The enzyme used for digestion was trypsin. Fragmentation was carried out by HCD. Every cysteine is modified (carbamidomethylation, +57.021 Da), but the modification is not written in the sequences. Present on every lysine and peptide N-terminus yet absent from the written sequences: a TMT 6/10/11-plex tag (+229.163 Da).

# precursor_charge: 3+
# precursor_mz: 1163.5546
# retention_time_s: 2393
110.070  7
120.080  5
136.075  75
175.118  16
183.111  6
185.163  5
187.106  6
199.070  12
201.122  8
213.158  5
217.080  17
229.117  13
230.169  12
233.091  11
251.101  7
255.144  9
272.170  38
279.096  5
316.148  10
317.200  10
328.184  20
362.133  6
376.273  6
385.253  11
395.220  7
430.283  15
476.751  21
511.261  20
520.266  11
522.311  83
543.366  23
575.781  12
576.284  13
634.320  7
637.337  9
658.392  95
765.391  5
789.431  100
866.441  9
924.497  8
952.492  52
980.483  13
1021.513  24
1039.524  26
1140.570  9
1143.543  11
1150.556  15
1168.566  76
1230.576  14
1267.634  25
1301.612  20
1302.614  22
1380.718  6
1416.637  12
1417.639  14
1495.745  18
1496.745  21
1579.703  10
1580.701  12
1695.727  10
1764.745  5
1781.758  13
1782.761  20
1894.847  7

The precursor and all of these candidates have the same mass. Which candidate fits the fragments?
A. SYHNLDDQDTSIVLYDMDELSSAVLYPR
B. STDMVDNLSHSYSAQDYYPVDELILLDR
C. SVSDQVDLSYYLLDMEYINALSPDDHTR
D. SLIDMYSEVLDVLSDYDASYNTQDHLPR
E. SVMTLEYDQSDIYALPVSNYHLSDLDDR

(D)

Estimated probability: 99%
Identified fragments: 175.12 (y1), 272.17 (y2), 385.25 (y3), 522.31 (y4), 637.34 (y5), 765.39 (y6), 866.44 (y7), 980.48 (y8), 1143.54 (y9), 1230.58 (y10), 1301.61 (y11), 1416.64 (y12), 1579.70 (y13), 1781.76 (y15), 1894.85 (y16), 317.20 (b1), 430.28 (b2), 543.37 (b3), 658.39 (b4), 789.43 (b5), 952.49 (b6), 1039.52 (b7), 1168.57 (b8), 1267.63 (b9), 1380.72 (b10), 1495.75 (b11), 255.14 (y2-NH3), 1764.75 (y15-NH3), 1021.51 (b7-H2O), 1150.56 (b8-H2O), 924.50 (a6), 1140.57 (a8), 183.11 (internal-LS-H2O), 185.16 (internal-VL-CO), 199.07 (internal-SE-H2O), 201.12 (internal-LS), 213.16 (internal-VL), 217.08 (internal-SE), 229.12 (internal-ID), 233.09 (internal-YS-H2O), 251.10 (internal-YS), 279.10 (internal-DY), 316.15 (internal-SEV), 328.18 (internal-VLD), 110.07 (immonium H), 136.08 (immonium Y), 230.17 (whole tag), 1302.61 (y11 isotope), 1417.64 (y12 isotope), 1496.75 (b11 isotope), 1580.70 (y13 isotope), 1782.76 (y15 isotope)